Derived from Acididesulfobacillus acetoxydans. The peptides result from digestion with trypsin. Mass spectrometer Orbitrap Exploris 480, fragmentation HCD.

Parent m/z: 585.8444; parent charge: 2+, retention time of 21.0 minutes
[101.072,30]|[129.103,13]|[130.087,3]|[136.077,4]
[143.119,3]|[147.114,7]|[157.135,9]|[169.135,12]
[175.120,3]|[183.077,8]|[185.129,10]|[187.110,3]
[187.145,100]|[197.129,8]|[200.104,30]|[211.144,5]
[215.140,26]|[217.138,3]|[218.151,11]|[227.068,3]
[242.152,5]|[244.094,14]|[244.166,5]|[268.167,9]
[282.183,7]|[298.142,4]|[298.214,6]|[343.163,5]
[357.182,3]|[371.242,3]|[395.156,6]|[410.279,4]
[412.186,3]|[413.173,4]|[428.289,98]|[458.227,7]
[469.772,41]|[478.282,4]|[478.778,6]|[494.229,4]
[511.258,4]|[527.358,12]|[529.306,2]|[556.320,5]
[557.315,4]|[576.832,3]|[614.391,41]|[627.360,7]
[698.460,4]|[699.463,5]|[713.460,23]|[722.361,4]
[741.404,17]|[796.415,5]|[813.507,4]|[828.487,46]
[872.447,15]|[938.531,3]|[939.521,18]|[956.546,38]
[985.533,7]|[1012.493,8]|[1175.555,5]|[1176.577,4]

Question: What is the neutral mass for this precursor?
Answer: Subtract 1.00728 from the m/z and multiply the result by 2: 1169.674 Da.

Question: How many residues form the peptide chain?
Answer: Residue count: 11.

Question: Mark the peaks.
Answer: 147.114 -> y1 +K | 218.151 -> y2 +A | 428.289 -> y4 +PL | 527.358 -> y5 +V | 614.391 -> y6 +S | 713.460 -> y7 +V | 828.487 -> y8 +D | 956.546 -> y9 +Q | 478.778 -> y9 2+ | 215.140 -> b2 +TL | 458.227 -> b4 +QD | 129.103 -> y1-H2O | 130.087 -> y1-NH3 | 410.279 -> y4-H2O | 938.531 -> y9-H2O | 939.521 -> y9-NH3 | 469.772 -> y9-H2O 2+ | 197.129 -> b2-H2O | 187.145 -> a2 | 187.110 -> int(VS) | 211.144 -> int(PL) | 242.152 -> int(LQ) | 244.094 -> int(QD) | 282.183 -> int(PLA) | 343.163 -> int(QDV) | 101.072 -> Imm-Q

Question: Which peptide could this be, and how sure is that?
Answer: TLQDVSVPLAK (confidence 99%)
Another precursor seems to contribute: ALLMNAANPVR [z=2] - 175.120 -> y1 | 185.129 -> b2 | 298.214 -> b3 | 371.242 -> y3 | 556.320 -> y5 | 627.360 -> y6 | 741.404 -> y7 | 872.447 -> y8 | 985.533 -> y9